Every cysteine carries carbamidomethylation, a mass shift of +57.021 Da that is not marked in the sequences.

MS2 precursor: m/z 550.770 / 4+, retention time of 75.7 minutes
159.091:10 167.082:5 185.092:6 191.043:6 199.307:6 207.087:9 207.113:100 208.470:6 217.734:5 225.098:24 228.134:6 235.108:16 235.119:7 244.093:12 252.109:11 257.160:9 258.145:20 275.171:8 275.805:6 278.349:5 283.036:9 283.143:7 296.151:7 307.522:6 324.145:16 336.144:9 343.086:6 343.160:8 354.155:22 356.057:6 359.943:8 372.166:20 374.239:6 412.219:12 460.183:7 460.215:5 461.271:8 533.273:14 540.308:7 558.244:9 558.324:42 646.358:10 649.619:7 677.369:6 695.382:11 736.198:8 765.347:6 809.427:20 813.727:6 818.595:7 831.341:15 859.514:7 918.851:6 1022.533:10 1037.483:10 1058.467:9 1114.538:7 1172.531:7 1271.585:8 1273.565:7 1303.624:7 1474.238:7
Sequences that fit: {"AYFSHWGTDLNVNHPSVQK": "90%"}
Modifications: none; Formula: C100H142N28O29; Theoretical neutral mass: 2199.0498 Da; Cleavages seen: 8 of 18
Fragment ions: 159.091 -> immonium W, 207.113 -> a(2), 235.108 -> b(2), 257.160 -> y(2)-H2O, 258.145 -> y(2)-NH3, 275.171 -> y(2), 343.160 -> int DLN, 354.155 -> int FSH-H2O, 372.166 -> int FSH, 374.239 -> y(3), 412.219 -> int PSVQ, 460.183 -> int WGTD, 461.271 -> y(4), 540.308 -> y(5)-H2O, 558.244 -> int FSHW, 558.324 -> y(5), 677.369 -> y(6)-H2O, 695.382 -> y(6), 809.427 -> y(7), 1022.533 -> y(9)

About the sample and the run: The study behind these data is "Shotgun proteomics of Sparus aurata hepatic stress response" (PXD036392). Species of origin: Sparus aurata. The sample: material: liver; trial: net handling; time: 45 days. Enzymatic digestion was performed using trypsin. Data acquired on Q Exactive.